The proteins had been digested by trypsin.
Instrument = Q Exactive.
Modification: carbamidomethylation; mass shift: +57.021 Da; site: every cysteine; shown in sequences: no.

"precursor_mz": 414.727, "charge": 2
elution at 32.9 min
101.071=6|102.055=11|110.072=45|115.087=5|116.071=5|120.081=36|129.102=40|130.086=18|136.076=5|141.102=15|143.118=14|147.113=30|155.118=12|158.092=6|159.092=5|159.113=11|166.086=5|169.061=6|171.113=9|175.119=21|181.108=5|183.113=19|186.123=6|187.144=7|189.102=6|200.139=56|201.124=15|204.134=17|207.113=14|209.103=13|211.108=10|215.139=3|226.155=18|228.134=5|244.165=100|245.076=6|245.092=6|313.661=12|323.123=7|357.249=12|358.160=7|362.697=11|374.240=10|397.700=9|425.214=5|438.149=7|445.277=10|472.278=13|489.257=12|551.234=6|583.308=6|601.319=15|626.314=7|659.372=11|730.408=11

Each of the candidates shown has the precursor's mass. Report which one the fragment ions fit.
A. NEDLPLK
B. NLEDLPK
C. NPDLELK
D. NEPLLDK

Choice B (NLEDLPK). Count the b and y ions that match: 2 for A, 6 for B, 1 for C and 1 for D.

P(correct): 0.99
Assigned peaks:
ion	m/z
y1	147.113
y2	244.165
y3	357.249
y4	472.278
y5	601.319
b2	228.134
y1-18	129.102
y1-17	130.086
y2-18	226.155
y5-18	583.308
b2-17	211.108
a2	200.139
internal LED	358.160
immonium E	102.055